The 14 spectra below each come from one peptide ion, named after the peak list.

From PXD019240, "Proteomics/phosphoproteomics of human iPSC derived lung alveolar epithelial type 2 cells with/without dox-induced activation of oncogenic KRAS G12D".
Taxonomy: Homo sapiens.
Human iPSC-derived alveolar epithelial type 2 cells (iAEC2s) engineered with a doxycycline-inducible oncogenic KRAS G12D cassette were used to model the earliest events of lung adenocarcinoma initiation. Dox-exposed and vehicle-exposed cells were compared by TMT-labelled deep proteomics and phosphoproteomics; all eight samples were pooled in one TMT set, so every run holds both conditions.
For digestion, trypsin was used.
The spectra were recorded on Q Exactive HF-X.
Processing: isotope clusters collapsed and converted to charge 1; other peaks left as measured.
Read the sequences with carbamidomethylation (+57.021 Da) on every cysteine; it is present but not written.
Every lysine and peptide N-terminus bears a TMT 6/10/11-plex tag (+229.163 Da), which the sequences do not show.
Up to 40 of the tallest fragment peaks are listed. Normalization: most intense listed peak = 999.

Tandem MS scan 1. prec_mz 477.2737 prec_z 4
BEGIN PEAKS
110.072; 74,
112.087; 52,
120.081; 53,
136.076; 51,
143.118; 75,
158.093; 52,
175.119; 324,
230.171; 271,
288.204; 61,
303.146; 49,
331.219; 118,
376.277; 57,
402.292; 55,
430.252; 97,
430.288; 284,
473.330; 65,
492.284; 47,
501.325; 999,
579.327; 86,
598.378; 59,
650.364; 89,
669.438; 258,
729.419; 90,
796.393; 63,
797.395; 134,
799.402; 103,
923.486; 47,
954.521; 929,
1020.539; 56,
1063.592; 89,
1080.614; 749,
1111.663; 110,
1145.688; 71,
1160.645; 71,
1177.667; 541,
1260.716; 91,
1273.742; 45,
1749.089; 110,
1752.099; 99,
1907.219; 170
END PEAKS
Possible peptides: {"TVAPMPPAQDHKR": "99%"}
Fragment matches:
imm. H 110.072
imm. R-NH3 112.087
y1-NH3 158.093
y1 175.119
cleaved tag 230.171
b1 331.219
a2 402.292
b2 430.288
a3 473.330
y6 2+ 492.284
b3 501.325
b4 598.378
y3 669.438
b5 729.419
y7-NH3 1063.592
y7 1080.614
y8-NH3 1160.645
y8 1177.667

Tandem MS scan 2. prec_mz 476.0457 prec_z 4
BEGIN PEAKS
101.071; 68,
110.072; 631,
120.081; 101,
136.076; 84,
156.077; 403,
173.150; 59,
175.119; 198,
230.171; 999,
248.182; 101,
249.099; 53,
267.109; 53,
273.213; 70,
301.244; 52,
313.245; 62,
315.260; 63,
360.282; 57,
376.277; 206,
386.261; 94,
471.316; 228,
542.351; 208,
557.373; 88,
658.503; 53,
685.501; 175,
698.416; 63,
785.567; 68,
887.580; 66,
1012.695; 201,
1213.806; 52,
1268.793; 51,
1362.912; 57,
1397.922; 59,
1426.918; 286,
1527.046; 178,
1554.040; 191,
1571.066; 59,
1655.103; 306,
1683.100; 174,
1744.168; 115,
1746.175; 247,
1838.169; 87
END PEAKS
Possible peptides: {"LQALKTM[Oxidation]KQH": "99%"}
Fragment matches:
imm. Q 101.071
imm. H 110.072
y1 156.077
cleaved tag 230.171
y2-NH3 267.109
a1 315.260
b2 471.316
b3 542.351
b6 2+ 557.373
b5 1012.695
b8-CH4SO 1554.040

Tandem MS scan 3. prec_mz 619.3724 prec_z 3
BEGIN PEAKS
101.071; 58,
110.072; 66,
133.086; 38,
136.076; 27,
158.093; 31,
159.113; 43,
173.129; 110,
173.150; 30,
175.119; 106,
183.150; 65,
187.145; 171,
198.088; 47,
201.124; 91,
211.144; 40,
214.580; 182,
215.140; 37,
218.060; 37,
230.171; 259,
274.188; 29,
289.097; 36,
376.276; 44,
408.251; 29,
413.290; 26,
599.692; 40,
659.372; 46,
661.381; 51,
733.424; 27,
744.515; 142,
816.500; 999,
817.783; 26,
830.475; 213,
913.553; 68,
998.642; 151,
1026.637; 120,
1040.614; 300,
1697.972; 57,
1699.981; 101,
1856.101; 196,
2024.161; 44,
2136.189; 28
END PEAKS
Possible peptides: {"KNDPLPISTVGTR": "90%"}
Fragment matches:
y1-NH3 158.093
int IS-CO 173.129
y1 175.119
int PL-CO 183.150
int IS 201.124
int PL 211.144
cleaved tag 230.171
y7 733.424
b3 816.500
y8 830.475
b4 913.553
a5 998.642
b5 1026.637
y10 1040.614
p 1856.101

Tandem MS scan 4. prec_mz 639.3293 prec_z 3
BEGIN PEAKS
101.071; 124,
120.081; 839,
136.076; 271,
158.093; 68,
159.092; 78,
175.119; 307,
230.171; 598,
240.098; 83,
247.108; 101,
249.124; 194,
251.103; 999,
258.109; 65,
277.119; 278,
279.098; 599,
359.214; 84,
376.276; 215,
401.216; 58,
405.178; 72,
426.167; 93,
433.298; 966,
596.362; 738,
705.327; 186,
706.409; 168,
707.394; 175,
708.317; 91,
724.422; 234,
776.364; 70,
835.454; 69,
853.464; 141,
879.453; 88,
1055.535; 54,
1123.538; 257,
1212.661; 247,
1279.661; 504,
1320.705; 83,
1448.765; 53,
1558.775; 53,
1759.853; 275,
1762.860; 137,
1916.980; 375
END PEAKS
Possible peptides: {"ESGSDAWKQYMR": "90%"}
Fragment matches:
imm. Q 101.071
imm. Y 136.076
y1-NH3 158.093
imm. W 159.092
y1 175.119
cleaved tag 230.171
b1 359.214
b5 705.327
b6 776.364

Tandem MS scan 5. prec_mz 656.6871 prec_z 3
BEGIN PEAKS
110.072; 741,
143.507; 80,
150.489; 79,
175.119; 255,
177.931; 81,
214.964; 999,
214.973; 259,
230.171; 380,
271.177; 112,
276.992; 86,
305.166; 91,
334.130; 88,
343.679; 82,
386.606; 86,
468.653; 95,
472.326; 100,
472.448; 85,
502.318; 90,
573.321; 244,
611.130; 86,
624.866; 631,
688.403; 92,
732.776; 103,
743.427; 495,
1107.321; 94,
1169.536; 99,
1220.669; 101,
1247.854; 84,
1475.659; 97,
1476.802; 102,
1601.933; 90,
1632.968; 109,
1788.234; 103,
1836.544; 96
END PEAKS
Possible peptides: {"QQSVAHQQSGSELALR": "90%"}
Fragment matches:
imm. H 110.072
y1 175.119
cleaved tag 230.171
y2-NH3 271.177
y4 472.326
b3 573.321
y6 688.403
b5 743.427

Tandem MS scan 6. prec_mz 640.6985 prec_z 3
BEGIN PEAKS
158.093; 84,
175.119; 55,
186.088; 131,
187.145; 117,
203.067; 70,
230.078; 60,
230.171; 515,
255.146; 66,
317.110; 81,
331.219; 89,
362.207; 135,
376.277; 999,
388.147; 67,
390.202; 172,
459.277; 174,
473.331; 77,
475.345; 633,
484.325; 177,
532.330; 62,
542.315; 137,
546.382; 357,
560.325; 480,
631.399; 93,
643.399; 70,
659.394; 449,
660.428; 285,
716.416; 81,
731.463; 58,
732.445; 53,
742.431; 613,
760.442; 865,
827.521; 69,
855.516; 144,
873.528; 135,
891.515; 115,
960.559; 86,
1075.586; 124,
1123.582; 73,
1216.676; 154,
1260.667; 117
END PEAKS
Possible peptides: {"TQTVTISDNANAVK": "99%"}
Fragment matches:
int NA-CO 158.093
int NA 186.088
int SD 203.067
int DN 230.078
cleaved tag 230.171
int SDN 317.110
b1 331.219
y1 376.277
int SDNA 388.147
b2 459.277
y2 475.345
a3 532.330
b3-H2O 542.315
y3 546.382
b3 560.325
a4 631.399
y4-NH3 643.399
b4 659.394
y4 660.428
y5 731.463
a5 732.445
b5-H2O 742.431
b5 760.442
b6-H2O 855.516
b6 873.528
b7 960.559
b8 1075.586
b10 1260.667

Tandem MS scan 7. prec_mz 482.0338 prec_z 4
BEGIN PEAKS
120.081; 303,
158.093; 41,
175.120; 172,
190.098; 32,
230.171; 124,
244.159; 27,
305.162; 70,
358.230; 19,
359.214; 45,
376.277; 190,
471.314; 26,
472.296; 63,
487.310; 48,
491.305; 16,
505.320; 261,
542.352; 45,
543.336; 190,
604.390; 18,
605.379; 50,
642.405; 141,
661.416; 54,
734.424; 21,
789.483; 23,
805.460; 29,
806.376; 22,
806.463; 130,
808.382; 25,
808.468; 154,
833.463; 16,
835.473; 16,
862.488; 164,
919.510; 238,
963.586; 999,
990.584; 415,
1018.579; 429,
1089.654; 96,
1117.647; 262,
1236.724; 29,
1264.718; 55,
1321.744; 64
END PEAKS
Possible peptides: {"CKDGVVFGVEK": "99%"}
Fragment matches:
imm. F 120.081
cleaved tag 230.171
y2-H2O 2+ 244.159
y1 376.277
y2-H2O 487.310
y2 505.320
y3 604.390
y4 661.416
b3 862.488
b4 919.510
a5 990.584
b5 1018.579
a6 1089.654
b6 1117.647
a7 1236.724
b7 1264.718
b8 1321.744

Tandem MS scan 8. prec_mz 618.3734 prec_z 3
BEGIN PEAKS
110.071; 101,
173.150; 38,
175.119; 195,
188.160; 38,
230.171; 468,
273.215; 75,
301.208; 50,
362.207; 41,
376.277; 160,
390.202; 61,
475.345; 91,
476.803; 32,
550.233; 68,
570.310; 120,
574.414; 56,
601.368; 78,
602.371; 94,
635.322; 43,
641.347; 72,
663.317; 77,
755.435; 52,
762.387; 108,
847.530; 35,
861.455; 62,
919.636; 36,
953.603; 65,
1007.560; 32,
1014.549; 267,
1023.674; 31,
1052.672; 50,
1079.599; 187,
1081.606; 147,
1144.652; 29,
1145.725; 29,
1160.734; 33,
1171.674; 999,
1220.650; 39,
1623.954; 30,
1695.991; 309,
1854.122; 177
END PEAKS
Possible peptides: {"GFVTGGADKSVK": "90%"}
Fragment matches:
cleaved tag 230.171
y1 376.277
y2 475.345
y8-H2O 2+ 601.368
y4 919.636

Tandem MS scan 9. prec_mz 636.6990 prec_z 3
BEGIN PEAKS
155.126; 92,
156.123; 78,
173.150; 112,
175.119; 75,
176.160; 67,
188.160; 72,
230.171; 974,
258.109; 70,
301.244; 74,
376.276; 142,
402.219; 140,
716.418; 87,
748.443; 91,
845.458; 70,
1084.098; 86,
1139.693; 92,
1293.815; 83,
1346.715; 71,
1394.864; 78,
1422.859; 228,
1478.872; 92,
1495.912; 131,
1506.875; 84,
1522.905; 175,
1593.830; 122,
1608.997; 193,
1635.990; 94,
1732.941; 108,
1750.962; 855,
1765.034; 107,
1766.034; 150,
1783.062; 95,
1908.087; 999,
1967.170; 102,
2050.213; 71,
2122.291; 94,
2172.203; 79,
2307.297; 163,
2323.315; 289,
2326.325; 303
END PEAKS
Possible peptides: {"GDCLQKGESVK": "90%"}
Fragment matches:
cleaved tag 230.171
y1 376.276
b2 402.219
y5 748.443
b8 1346.715
y9 1506.875
p 1908.087

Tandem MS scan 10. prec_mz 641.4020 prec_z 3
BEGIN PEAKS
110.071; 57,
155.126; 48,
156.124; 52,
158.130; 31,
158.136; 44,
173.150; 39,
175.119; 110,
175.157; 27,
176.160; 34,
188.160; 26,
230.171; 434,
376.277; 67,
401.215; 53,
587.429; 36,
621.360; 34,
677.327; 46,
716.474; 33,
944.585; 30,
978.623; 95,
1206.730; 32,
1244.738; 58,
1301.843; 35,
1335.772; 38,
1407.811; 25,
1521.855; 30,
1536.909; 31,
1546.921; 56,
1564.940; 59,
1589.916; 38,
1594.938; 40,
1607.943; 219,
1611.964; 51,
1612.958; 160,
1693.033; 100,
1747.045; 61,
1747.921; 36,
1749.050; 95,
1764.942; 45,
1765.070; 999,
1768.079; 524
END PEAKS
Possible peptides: {"KEVEKMNK": "90%"}
Fragment matches:
cleaved tag 230.171
y1 376.277
b1 587.429
y3 621.360
b2 716.474
b4 944.585
y4 978.623
y6 1206.730
b5 1301.843
y7 1335.772
b7 1546.921

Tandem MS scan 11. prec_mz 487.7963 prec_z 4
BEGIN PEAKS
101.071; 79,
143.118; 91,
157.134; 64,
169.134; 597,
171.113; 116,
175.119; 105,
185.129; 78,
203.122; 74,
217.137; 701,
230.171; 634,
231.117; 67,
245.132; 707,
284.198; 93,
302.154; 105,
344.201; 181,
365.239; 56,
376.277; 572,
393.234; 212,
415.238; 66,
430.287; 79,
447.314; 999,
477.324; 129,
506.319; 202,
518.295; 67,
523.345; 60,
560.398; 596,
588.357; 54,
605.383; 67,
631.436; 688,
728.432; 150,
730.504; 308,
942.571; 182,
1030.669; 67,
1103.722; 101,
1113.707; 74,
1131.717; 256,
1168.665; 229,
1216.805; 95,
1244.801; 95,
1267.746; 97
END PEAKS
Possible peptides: {"YIQQTKPLTLER": "90%"}
Fragment matches:
imm. Q 101.071
y1 175.119
cleaved tag 230.171
a1 365.239
b1 393.234
b2 506.319
y4 518.295
y6 728.432

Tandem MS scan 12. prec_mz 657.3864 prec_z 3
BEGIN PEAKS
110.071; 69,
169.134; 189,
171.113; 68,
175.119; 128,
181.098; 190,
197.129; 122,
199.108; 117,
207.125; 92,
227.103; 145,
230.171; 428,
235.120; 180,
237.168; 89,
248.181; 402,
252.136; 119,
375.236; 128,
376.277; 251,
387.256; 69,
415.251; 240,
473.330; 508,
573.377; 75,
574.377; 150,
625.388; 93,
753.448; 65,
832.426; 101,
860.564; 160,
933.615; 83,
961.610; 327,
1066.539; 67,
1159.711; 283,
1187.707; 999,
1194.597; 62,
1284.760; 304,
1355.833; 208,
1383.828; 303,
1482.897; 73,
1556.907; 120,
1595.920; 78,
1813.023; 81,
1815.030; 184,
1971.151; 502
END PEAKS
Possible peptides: {"GQPLQAAVEKDSLR": "90%"}
Fragment matches:
y1 175.119
cleaved tag 230.171
y3 375.236
a2 387.256
b2 415.251
b4 625.388
b5 753.448
b11 1595.920

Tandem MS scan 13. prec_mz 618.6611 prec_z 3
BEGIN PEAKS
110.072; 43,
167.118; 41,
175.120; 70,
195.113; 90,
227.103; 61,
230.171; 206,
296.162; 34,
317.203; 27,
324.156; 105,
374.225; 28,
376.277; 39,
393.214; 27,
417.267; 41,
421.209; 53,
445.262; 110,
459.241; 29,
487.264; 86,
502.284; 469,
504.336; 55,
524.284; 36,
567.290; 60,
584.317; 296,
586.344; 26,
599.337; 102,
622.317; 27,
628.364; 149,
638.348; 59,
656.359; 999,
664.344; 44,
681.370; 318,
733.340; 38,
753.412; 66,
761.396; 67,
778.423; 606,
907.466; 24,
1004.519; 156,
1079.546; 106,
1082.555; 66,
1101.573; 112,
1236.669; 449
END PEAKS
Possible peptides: {"SGAGPGPPPEPPPPSQR": "99%"}
Fragment matches:
int PP-CO 167.118
y1 175.120
int PP 195.113
int PE 227.103
cleaved tag 230.171
b1 317.203
int PPE 324.156
b2 374.225
a3 417.267
int PPPE 421.209
b3 445.262
y4 487.264
b4 502.284
y5-NH3 567.290
y5 584.317
b5 599.337
a6 628.364
b6-H2O 638.348
b6 656.359
y6-NH3 664.344
y6 681.370
b7 753.412
y7-NH3 761.396
y7 778.423
y8 907.466
y9 1004.519
y10 1101.573

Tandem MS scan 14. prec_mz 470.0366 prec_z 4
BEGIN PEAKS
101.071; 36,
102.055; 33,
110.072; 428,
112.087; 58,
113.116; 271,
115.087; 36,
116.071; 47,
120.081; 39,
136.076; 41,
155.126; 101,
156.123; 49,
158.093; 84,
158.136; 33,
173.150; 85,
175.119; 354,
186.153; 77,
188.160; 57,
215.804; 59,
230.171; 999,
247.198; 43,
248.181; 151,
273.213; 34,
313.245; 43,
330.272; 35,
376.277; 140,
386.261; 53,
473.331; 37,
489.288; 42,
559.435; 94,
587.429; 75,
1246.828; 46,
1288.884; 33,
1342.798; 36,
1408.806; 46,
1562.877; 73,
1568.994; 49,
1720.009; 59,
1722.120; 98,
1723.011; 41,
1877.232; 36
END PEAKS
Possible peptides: {"KMLQKEQER": "90%"}
Fragment matches:
imm. Q 101.071
imm. E 102.055
imm. R-NH3 112.087
y1-NH3 158.093
y1 175.119
cleaved tag 230.171
a1 559.435
b1 587.429